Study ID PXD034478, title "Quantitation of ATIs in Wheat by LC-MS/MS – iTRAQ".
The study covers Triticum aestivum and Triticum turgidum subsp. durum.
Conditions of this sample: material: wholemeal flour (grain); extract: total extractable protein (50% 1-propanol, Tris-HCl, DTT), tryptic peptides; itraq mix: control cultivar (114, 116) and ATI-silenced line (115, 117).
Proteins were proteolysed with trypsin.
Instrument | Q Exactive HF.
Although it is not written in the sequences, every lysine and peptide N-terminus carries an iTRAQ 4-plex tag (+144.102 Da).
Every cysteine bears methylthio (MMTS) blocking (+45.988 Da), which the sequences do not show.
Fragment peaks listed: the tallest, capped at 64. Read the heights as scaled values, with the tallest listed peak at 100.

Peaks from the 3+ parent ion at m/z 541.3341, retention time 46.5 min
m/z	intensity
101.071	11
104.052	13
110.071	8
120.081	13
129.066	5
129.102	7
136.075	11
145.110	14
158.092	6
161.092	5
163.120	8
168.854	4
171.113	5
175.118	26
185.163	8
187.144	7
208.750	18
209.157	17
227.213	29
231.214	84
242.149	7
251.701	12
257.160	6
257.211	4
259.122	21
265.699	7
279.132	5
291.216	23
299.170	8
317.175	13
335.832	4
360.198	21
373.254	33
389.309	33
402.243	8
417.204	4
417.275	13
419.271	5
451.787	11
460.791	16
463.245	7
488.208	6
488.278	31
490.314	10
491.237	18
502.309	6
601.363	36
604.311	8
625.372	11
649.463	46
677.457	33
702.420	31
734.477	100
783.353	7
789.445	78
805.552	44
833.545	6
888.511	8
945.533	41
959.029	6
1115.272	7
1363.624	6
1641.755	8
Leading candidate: KLFGVSTLDVVR (confidence 0.99)
PTMs: only the fixed ones
Elemental formula: C69[13C]6H128N18[15N]2O19
Precursor error: -0.1 ppm
Cleavages seen: 10 of 11
Measured neutral mass: 1620.980 Da
Order not fixed by the main ion series: none
Labelled peaks: y1 +R (175.118), y3 +VV (373.254), y4 +D (488.278), y5 +L (601.363), y6 +T (702.420), y7 +S (789.445), y8 +V (888.511), y9 +G (945.533), b1++ +K (209.157), b2++ +L (265.699), b3 +F (677.457), b4 +G (734.477), b5 +V (833.545), b5++ (417.275), b6++ +S (460.791), b9++ +TLD (625.372), y1-NH3 (158.092), y2-NH3 (257.160), b6-H2O++ (451.787), b7-H2O++ (502.309), a1 (389.309), a3 (649.463), a5 (805.552), Imm-F (120.081), cleaved tag (145.110)